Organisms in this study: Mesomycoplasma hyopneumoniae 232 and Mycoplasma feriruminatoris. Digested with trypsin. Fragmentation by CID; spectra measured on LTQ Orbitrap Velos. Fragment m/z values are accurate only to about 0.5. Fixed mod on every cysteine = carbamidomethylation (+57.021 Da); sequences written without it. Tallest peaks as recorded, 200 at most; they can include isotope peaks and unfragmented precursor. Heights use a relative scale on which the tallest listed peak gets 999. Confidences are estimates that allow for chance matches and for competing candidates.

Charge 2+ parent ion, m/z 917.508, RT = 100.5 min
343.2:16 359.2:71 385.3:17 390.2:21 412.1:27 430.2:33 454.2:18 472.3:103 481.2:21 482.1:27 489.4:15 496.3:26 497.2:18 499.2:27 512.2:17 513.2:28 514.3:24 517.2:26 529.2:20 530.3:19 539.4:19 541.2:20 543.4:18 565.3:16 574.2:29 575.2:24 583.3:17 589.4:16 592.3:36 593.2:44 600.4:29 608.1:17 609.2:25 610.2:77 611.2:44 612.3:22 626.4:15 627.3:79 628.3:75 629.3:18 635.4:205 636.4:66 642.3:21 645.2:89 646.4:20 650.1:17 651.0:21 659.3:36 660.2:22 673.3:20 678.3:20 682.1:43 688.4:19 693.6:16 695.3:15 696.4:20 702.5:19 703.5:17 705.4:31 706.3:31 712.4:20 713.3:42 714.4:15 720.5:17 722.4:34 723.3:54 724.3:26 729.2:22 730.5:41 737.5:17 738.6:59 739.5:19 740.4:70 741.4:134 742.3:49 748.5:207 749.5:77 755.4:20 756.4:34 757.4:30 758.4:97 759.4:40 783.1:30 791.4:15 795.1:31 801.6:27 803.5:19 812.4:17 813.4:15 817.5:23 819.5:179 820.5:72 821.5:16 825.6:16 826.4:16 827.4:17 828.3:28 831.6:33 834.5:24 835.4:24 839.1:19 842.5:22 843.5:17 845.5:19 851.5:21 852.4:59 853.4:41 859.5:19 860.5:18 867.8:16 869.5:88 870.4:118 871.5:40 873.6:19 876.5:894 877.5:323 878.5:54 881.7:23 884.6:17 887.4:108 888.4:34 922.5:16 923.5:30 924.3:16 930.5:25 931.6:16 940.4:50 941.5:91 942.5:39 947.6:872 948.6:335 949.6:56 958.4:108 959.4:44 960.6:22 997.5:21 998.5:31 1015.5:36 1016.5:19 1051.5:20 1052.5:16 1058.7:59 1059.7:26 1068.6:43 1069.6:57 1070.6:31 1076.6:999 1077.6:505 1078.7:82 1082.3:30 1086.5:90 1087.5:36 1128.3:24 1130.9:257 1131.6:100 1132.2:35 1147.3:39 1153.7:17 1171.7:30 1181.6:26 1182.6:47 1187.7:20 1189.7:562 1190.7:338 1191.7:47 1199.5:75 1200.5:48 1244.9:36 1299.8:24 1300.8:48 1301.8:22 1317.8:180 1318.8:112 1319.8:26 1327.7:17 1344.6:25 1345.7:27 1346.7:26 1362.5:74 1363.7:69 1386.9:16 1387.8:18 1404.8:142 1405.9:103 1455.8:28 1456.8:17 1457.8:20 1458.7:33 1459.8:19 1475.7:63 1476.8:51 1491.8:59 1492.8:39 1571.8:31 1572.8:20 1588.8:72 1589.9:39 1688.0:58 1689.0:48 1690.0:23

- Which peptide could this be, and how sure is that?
    LDNSSQLEAGALYLLVK (prob. 90%)

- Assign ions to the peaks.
    1076.6 y10
  876.5 y8
  947.6 y9
  1189.7 y11
  1077.6 y10 isotope
  1190.7 y11 isotope
  948.6 y9 isotope
  877.5 y8 isotope
  748.5 y6
  635.4 y5
  1317.8 y12
  819.5 y7
  1404.8 y13
  741.4 b7-NH3
  870.4 b8-NH3
  1318.8 y12 isotope
  887.4 b8
  958.4 b9
  1405.9 y13 isotope
  472.3 y4
  758.4 b7
  941.5 b9-NH3
  1086.5 b11
  645.2 b6
  869.5 b8-H2O
  627.3 b6-H2O
  749.5 y6 isotope
  1199.5 b12
  820.5 y7 isotope
  359.2 y3
  740.4 b7-H2O
  636.4 y5 isotope
  1475.7 b14
  1491.8 y14
  1069.6 b11-NH3
  1476.8 b14 isotope
  940.4 b9-H2O
  742.3 b7-NH3 isotope
  1300.8 y12-NH3
  1200.5 b12 isotope
  1182.6 b12-NH3
  959.4 b9 isotope
  1068.6 b11-H2O
  759.4 b7 isotope
  871.5 b8-NH3 isotope
  942.5 b9-NH3 isotope
  1492.8 y14 isotope
  1087.5 b11 isotope
  1015.5 b10
  888.4 b8 isotope
  1458.7 b14-NH3
  430.2 b4
  998.5 b10-NH3
  1571.8 b15-NH3
  1070.6 b11-NH3 isotope
  1171.7 y11-H2O
  499.2 b5-H2O
  1345.7 b13-NH3
  517.2 b5
  1346.7 b13-NH3 isotope
  1181.6 b12-H2O
  1344.6 b13-H2O
  1299.8 y12-H2O
  1301.8 y12-NH3 isotope
  997.5 b10-H2O
  1572.8 b15-NH3 isotope
  1457.8 b14-H2O
  646.4 b6 isotope
  1016.5 b10 isotope
  1459.8 b14-NH3 isotope

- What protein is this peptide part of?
  DUF1410 domain-containing protein (mhp446, Q600K9, Mesomycoplasma hyopneumoniae), residues 1580 to 1596.

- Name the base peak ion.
  At m/z 1076.6: y10, corresponding to the last 10 residues (EAGALYLLVK), charge 1+.

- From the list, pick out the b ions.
  b4, b5, b6, b7, b8, b9, b10, b11, b12 and b14.

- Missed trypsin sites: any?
  No site was missed.